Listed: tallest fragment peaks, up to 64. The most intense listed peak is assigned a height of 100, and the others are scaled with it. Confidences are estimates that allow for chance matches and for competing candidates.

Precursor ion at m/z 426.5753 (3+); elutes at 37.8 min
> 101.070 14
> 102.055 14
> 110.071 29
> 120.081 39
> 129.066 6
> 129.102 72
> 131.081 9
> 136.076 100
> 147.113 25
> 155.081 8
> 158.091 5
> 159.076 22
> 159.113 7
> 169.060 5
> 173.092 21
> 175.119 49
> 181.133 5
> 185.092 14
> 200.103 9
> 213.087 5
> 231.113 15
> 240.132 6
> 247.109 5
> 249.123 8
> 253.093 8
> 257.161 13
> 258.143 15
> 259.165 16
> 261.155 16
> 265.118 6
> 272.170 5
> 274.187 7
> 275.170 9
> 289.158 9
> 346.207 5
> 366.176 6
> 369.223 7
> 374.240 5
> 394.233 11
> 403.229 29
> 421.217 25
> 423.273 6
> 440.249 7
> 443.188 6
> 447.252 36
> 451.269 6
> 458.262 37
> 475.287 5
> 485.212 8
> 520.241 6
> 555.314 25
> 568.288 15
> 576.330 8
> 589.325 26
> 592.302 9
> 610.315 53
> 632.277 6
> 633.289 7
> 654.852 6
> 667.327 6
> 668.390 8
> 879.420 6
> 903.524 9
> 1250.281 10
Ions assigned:
ion	m/z
y1 +K	147.113
y2 +Q	275.170
y3 +A	346.207
y4 +T	447.252
y5 +Y	610.315
b4	458.262
b5 +P	555.314
b6 +L	668.390
y1-H2O	129.102
y2-H2O	257.161
y2-NH3	258.143
y5-H2O	592.302
b4-H2O	440.249
imm Q	101.070
imm E	102.055
imm Y	136.076
Leading candidate: KVTEPLYTAQK - near certain
PTMs: none | Chemical formula: C58H96N14O18 | Intensity explained: 45% | Bonds covered: 7 of 10 | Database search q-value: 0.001 | Protein's organism: Drosophila melanogaster | Residues the ladder does not order: K1-E4

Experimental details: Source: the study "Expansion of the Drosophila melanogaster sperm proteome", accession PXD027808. Sample source (organism): Drosophila melanogaster. Recorded for this sample: strain: w1118; material: sperm from seminal vesicles; time: 7 days old; medium: cornmeal medium. The enzyme used for digestion was trypsin. The data come from Q Exactive.